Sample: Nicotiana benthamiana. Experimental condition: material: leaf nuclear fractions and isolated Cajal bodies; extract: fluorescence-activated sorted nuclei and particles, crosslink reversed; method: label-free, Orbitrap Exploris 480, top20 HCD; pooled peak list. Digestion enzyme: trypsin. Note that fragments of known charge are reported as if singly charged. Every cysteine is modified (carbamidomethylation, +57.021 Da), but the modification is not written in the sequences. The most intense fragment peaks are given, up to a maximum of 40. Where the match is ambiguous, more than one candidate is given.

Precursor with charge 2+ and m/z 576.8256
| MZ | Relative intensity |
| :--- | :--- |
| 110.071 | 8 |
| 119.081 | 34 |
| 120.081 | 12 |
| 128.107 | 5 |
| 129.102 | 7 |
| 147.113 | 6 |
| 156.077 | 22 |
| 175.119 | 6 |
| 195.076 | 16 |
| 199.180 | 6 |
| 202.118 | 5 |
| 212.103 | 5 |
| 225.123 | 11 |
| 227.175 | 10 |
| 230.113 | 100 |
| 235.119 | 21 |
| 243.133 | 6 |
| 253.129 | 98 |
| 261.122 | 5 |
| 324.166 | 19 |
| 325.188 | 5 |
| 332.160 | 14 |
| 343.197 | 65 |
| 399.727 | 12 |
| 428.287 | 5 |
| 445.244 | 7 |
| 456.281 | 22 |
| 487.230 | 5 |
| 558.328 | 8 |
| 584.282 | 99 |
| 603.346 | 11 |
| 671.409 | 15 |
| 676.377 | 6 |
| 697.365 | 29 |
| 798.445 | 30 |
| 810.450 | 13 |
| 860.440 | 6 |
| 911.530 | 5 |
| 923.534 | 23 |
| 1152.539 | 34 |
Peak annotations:
  110.071 immonium H
  156.077 y1
  199.180 internal LL-CO
  202.118 a2
  212.103 b2-H2O
  227.175 internal LL
  230.113 b2
  235.119 y2-H2O
  253.129 y2
  261.122 internal PY
  324.166 y3
  325.188 b3-H2O
  332.160 internal PYA
  343.197 b3
  428.287 a4
  445.244 internal IPYA
  456.281 b4
  487.230 y4
  584.282 y5
  697.365 y6
  810.450 y7
  923.534 y8
Likeliest peptide: TQLLIPYAPH
Certainty: very strong
Modified residues: none
Elemental formula: C55H85N13O14
Calculated mass: 1151.6339 Da
Precursor error: +2.4 ppm
Share of listed intensity explained: 72%
Cleavages seen: 8 of 9
Precursor neutral mass: 1151.637 Da
Termini: one end was not made by the enzyme